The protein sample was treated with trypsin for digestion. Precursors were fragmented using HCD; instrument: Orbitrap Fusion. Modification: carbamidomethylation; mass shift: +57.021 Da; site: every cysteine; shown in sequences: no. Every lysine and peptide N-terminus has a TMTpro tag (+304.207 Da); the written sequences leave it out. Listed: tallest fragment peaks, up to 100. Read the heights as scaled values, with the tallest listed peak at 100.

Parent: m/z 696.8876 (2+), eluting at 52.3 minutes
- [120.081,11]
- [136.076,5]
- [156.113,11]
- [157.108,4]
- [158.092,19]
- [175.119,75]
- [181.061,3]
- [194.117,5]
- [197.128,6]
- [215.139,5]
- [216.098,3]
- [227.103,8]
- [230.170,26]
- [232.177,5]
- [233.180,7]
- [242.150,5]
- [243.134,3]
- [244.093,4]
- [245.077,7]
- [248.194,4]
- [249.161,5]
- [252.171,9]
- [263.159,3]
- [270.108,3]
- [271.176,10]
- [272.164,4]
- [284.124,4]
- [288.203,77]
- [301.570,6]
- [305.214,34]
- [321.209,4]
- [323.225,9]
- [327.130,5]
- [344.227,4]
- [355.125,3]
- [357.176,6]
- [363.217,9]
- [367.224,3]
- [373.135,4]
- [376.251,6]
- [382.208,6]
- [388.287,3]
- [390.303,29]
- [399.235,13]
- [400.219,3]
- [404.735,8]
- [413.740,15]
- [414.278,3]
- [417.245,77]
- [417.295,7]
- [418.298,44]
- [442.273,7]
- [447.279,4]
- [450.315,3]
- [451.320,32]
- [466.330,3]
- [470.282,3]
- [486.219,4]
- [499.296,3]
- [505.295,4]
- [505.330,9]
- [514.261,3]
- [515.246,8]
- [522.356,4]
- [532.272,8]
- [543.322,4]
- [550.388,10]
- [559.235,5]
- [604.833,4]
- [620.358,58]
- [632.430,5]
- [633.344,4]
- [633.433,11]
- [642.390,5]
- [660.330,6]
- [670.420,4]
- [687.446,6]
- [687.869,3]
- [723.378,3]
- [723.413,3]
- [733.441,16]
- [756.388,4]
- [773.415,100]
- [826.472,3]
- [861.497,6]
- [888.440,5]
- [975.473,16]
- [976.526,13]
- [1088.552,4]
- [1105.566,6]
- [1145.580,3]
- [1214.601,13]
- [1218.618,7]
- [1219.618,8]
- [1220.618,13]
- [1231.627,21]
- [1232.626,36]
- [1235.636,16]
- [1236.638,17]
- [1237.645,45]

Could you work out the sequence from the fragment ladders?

The 2+ precursor ion, m/z 696.8876, has neutral mass 1391.761 Da.

Reading from the C-terminal end, the y series starts at water plus a proton (19.018):
y1 175.119: +156.101 = R
y2 288.203: +113.084 = L/I
y3 417.245: +129.042 = E
y4 532.272: +115.027 = D
y5 660.330: +128.058 = Q
y6 773.415: +113.085 = L/I
y7 888.440: +115.025 = D
y8 975.473: +87.033 = S
What is left from the last y ion to MH+: 417.29 = L/I with the terminal +304.21

With a proton (1.007) as the starting point, the b ladder from the N-terminus reads:
b1 418.298: +417.291 = L/I with the terminal +304.21
b2 505.330: +87.032 = S
b3 620.358: +115.028 = D
b4 733.441: +113.083 = L/I
b5 861.497: +128.056 = Q
b6 976.526: +115.029 = D
b7 1105.566: +129.040 = E
Gap between the last b ion and the whole peptide (MH+, less water): 269.19 = a gap that could be L/I + R

The spectrum is assigned to ISDLQDELR, calculated mass 1391.758 Da. The steps do not tell L from I, so the letters chosen there are not shown by the ladders.

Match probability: 99%
Fragment assignments:
175.12,y1
288.20,y2
417.25,y3
532.27,y4
660.33,y5
773.42,y6
888.44,y7
975.47,y8
418.30,b1
505.33,b2
620.36,b3
733.44,b4
861.50,b5
976.53,b6
1105.57,b7
157.11,y1-H2O
158.09,y1-NH3
271.18,y2-NH3
399.24,y3-H2O
400.22,y3-NH3
514.26,y4-H2O
515.25,y4-NH3
756.39,y6-NH3
1088.55,b7-NH3
390.30,a1
215.14,internal EL-CO
216.10,internal QD-CO
242.15,internal LQ
243.13,internal EL
244.09,internal QD
245.08,internal DE
355.13,internal QDE-H2O
357.18,internal DLQ
373.14,internal QDE
486.22,internal LQDE
305.21,whole tag